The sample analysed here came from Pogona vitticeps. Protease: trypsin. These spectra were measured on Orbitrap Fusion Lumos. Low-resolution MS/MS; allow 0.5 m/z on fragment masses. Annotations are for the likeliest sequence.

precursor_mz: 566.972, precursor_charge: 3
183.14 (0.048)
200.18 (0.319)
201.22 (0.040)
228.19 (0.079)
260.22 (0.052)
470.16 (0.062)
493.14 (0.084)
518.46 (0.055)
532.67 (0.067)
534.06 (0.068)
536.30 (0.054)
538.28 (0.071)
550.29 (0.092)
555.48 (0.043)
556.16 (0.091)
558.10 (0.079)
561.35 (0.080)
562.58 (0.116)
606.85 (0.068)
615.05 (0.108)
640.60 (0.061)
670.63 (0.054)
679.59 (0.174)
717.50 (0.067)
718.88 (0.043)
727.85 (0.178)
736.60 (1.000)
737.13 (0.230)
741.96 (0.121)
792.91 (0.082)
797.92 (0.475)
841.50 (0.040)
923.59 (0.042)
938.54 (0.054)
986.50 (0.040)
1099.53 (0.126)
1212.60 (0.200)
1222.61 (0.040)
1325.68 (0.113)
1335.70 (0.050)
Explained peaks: {"260.22": "y2 +IK", "640.60": "y6", "493.14": "y9^2 +TRS", "615.05": "y11^2 +DE", "679.59": "y12^2 +E", "736.60": "y13^2 +N", "792.91": "y14^2 +I", "228.19": "b2 +NI", "200.18": "a2", "727.85": "y13-NH3^2 or y13-H2O^2"}
Matches:
1) NINEDETRSPGILIK, probability 98%
Mods: none | Chemical formula: C72H123N21O26 | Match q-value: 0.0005 | Protein: Lethal(2) giant larvae protein homolog 1 isoform X1 (LLGL1, A0ABM5EZK6) | Protein positions: 1068-1082 | Organism: Pogona vitticeps | Precursor neutral mass: 1697.894 Da | Order not shown by the fragments: D5-E6, T7-S9, P10-L13, I14-K15